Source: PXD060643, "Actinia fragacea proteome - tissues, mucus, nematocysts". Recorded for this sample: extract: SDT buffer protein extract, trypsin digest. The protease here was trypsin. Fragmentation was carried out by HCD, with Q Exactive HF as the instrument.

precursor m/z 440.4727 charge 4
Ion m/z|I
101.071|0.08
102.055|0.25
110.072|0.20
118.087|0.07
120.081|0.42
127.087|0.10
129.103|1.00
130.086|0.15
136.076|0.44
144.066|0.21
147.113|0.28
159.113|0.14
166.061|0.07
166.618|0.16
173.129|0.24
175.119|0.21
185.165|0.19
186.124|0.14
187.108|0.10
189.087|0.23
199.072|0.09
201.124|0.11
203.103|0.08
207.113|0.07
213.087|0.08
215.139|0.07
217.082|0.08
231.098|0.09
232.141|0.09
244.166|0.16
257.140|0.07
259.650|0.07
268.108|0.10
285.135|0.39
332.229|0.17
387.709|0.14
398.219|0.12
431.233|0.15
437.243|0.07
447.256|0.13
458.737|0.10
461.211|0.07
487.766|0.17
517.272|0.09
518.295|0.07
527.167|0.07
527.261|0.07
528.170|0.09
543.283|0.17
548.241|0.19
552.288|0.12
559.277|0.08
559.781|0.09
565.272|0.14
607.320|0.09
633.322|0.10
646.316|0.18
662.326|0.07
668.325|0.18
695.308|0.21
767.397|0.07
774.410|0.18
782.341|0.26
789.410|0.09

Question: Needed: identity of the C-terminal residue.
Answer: That is lysine (K).

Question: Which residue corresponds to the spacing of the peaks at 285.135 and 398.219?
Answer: A difference of 113.084 is observed; it matches leucine or isoleucine (L/I), residue mass 113.084.

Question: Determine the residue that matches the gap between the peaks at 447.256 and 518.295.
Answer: Gap of 71.039 observed, consistent with residue mass 71.037 for alanine (A).

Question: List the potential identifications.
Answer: FHIEEEGKGVDADGKK
Confidence: 0.99

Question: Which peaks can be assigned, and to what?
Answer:
- Imm-E, 102.055
- Imm-H, 110.072
- Imm-F, 120.081
- y1-H2O, 129.103
- y1-NH3, 130.086
- y1, 147.113
- y3++, 166.618
- a2, 257.140
- y5++, 259.650
- b2, 285.135
- y3, 332.229
- b3, 398.219
- y4, 447.256
- y10++, 487.766
- y5, 518.295
- b4, 527.261
- y11-H2O++, 543.283
- y11++, 552.288
- y6, 633.322
- y8, 789.410